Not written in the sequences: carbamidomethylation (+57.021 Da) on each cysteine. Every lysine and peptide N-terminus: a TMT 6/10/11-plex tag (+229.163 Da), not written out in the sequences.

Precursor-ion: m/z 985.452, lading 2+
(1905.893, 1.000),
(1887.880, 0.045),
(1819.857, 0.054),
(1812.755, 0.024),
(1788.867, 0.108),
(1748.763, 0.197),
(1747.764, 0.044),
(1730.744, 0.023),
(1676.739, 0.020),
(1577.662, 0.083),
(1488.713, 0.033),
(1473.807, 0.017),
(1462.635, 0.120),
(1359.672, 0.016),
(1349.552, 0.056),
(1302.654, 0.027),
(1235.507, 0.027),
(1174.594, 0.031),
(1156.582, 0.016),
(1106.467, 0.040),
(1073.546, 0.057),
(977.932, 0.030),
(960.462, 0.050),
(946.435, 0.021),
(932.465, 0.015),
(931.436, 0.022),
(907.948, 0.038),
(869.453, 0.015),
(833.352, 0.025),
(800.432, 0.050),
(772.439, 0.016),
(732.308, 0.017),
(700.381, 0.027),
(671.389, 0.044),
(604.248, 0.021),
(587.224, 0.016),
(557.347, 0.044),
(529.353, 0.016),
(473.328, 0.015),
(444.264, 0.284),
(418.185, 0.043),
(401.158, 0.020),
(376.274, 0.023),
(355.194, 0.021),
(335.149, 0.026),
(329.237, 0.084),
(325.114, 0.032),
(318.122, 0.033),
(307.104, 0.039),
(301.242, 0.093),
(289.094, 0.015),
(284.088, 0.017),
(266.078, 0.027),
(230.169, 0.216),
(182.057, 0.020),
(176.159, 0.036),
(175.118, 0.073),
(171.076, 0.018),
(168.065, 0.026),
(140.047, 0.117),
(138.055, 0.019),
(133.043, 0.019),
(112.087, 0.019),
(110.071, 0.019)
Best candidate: VDINECLTQGEM[Oxidation]CR - 0.99
From protein: Uncharacterized protein (NEMVEDRAFT_v1g11770, A7SBY8)
Location: 265-278
Specificity: one end was not made by the enzyme
Order not fixed by the main ion series: none
Fragment ions: {"R-NH3 immonium": 112.09, "C(cam) immonium": 133.04, "y1": 175.12, "tag ion": 230.17, "a1": 301.24, "y2-NH3": 318.12, "b1": 329.24, "y2": 335.15, "y3-CH4SO": 418.19, "b2": 444.26, "a3": 529.35, "b3": 557.35, "y5-CH4SO": 604.25, "b4": 671.39, "y6-CH4SO": 732.31, "a5": 772.44, "b5": 800.43, "y7-CH4SO": 833.35, "a6": 932.47, "y8-CH4SO": 946.44, "b6": 960.46, "b7": 1073.55, "y9-CH4SO": 1106.47, "b8-H2O": 1156.58, "b8": 1174.59, "y10-CH4SO": 1235.51, "b9": 1302.65, "y11-CH4SO": 1349.55, "b10": 1359.67, "y12-CH4SO": 1462.64, "b11": 1488.71, "y13-CH4SO": 1577.66}

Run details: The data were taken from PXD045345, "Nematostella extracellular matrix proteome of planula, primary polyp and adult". The sample was taken from Nematostella vectensis. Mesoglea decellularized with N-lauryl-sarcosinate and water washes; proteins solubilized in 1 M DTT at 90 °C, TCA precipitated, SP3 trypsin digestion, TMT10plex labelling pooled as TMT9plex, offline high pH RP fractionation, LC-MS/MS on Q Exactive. Sample details: material: decellularized mesoglea (extracellular matrix). The peptides come from proteins digested with trypsin. Mass spectrometer used: Q Exactive.